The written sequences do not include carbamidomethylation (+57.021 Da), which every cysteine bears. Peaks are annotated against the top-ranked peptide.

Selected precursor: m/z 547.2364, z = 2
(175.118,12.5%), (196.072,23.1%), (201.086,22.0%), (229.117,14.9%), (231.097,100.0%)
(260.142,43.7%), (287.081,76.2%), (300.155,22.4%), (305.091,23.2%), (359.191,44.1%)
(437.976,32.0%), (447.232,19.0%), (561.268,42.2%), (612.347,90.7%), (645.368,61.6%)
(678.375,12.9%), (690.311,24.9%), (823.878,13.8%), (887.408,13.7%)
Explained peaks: 231.10 y2, 287.08 b3-H2O, 359.19 y3, 260.14 internal MK, 561.27 y5, 690.31 y6, 305.09 b3, 300.16 internal VEA, 201.09 internal EA, 229.12 internal VE
Ranked matches: {"GSCVEAMKPD": 0.99}
Formula: C43H72N12O17S2
Calculated monoisotopic mass: 1092.4580 Da
Mass error: +0.2 ppm
Share of listed intensity explained: 60%
Bond coverage: 5 of 9
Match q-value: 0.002
Precursor neutral mass: 1092.458 Da
Cleavage: one end was not made by the enzyme
Order taken from the database: G1-C3, A6-M7, P9-D10

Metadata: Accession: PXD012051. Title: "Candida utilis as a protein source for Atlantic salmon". Sample organism: Salmo salar. Conditions of this sample: material: blood plasma. Protein digestion was performed with trypsin. Analysis was carried out on Q Exactive.